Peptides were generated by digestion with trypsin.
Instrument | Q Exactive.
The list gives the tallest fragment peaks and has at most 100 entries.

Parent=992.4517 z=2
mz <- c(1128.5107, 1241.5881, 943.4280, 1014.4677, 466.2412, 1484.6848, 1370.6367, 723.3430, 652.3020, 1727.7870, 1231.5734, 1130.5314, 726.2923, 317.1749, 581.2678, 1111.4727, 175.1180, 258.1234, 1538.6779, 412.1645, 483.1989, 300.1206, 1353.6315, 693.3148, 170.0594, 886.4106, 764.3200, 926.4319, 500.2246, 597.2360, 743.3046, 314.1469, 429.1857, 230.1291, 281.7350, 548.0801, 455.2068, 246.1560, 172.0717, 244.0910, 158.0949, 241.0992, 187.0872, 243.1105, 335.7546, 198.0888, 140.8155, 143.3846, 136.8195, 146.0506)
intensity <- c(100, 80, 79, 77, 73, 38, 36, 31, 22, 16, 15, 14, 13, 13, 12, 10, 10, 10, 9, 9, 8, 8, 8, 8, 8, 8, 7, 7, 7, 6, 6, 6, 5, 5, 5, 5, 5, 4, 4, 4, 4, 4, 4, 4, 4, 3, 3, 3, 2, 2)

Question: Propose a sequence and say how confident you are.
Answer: WAGNANELNAGYAADGYAR (0.99)

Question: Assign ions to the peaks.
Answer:
y11 1128.51
y12 1241.59
y9 943.43
y10 1014.47
y4 466.24
y14 1484.68
y13 1370.64
y7 723.34
y6 652.30
b7-NH3 726.29
y5 581.27
y11-NH3 1111.47
y1 175.12
b2 258.12
y15-NH3 1538.68
b4-NH3 412.16
b5-NH3 483.20
y8 886.41
b5 500.22
b6-NH3 597.24
b7 743.30
int(AGNA) 314.15
b4 429.19
a2 230.13
y2 246.16
int(GN) 172.07
int(NE) 244.09
y1-NH3 158.09
int(AGN) 243.11

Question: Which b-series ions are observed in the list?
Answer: b2, b4, b5 and b7.